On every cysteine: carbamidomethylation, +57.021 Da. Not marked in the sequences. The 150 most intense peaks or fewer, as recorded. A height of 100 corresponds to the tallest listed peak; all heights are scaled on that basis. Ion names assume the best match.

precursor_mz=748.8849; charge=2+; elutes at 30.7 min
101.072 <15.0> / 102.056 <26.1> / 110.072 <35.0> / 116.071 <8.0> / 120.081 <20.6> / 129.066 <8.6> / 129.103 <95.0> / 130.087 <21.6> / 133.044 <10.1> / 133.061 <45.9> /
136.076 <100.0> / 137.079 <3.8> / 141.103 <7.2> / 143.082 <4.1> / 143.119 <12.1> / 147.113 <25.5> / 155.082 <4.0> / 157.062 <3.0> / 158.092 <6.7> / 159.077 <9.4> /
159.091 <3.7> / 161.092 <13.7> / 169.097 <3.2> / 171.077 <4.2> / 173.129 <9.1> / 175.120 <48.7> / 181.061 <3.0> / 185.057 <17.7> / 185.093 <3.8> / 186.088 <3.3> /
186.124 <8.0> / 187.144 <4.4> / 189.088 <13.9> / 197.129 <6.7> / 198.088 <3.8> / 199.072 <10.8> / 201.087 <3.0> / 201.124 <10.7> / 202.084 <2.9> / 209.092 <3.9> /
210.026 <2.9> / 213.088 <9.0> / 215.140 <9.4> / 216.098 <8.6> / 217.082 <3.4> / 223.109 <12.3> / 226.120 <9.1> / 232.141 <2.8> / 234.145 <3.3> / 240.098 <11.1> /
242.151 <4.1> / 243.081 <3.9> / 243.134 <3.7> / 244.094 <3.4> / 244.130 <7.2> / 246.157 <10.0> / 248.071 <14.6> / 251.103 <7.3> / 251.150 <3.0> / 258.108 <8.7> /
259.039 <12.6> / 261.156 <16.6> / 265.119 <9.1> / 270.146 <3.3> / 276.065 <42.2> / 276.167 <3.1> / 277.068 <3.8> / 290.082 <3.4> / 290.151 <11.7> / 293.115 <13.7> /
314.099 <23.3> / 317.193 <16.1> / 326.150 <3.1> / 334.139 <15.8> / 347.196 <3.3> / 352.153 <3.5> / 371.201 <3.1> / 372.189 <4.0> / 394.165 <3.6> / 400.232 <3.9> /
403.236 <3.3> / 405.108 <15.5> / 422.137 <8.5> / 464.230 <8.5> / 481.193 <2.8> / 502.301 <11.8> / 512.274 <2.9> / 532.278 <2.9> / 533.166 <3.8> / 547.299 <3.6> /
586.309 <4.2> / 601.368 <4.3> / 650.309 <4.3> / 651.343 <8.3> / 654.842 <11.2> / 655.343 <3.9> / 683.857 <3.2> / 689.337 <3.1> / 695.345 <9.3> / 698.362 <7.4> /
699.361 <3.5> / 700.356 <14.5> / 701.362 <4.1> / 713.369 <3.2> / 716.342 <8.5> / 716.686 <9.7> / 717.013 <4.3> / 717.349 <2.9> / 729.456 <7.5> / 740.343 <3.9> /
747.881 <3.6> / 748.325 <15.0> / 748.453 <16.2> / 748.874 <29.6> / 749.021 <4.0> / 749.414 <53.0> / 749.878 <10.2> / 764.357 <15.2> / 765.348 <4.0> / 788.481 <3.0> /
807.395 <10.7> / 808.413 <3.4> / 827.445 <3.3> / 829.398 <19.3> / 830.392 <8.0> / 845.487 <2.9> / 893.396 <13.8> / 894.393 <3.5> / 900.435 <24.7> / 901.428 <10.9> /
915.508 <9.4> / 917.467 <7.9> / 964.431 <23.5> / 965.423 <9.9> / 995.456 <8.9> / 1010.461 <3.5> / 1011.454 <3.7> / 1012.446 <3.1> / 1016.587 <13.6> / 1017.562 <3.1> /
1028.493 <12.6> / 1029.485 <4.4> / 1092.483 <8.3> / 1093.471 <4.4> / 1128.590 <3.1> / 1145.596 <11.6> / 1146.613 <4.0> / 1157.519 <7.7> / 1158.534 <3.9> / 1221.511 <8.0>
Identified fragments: 147.11 is y1 +K, 261.16 is y2 +N, 502.30 is y4 +LQ, 601.37 is y5 +V, 729.46 is y6 +K, 915.51 is y8 +AD, 1016.59 is y9 +T, 1145.60 is y10 +E, 654.84 is y11 2+ +Y, 698.36 is y12 2+ +S, 189.09 is b2 +TS, 352.15 is b3 +Y, 481.19 is b4 +E, 995.46 is b9, 129.10 is y1-H2O, 130.09 is y1-NH3, 244.13 is y2-NH3, 372.19 is y3-NH3, 1128.59 is y10-NH3, 171.08 is b2-H2O, 334.14 is b3-H2O, 161.09 is a2, 394.17 is int YET, 101.07 is immonium Q, 102.06 is immonium E, 136.08 is immonium Y, 137.08 is immonium Y iso1, 655.34 is y11 2+ iso1
Peptide call: TSYETADKVLQNK (0.99)
PTMs: none; Chemical formula: C64H105N17O24; Monoisotopic mass: 1495.7518 Da; Error: +2.3 ppm; Bonds covered: 10 of 12; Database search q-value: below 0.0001; Protein match: Calpain-7 (CAPN7, Q9Y6W3); Protein positions: 123-135; Residues the ladder does not order: A6-D7, L10-Q11

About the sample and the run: Experimental condition: organism: Homo sapiens; hepatitis C virus; strain: Huh7.5; material: cell lysate streptavidin pull-down; extract: biotinylated proteins, streptavidin enrichment, in-gel trypsin digest. Peptides were produced with trypsin as the protease. Acquired on Q Exactive with HCD.